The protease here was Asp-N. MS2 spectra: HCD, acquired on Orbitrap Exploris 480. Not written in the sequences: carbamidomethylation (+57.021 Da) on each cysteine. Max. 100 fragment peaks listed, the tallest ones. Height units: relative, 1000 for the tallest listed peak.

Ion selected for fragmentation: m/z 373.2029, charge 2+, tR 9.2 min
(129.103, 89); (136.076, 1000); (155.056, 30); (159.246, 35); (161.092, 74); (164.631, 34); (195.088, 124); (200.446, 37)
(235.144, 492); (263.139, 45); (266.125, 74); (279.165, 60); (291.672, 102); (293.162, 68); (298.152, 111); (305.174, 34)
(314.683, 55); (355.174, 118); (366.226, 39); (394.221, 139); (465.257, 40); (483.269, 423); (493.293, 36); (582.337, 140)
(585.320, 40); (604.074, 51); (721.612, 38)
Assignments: 161.092 = y2, 298.152 = y3, 355.174 = y4, 483.269 = y5, 582.337 = y6, 291.672 = y6^2+, 263.139 = b2, 585.320 = b5, 293.162 = b5^2+, 235.144 = a2, 195.088 = int. GH, 266.125 = int. GHA, 394.221 = int. KGHA, 136.076 = imm. Y
Putative peptide: YVKGHAA, high
Molecular formula: C34H52N10O9; Calculated monoisotopic mass: 744.3919 Da; Bond coverage: 5 of 6; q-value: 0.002; Peptide ends: one end was not made by the enzyme; Order not shown by the fragments: none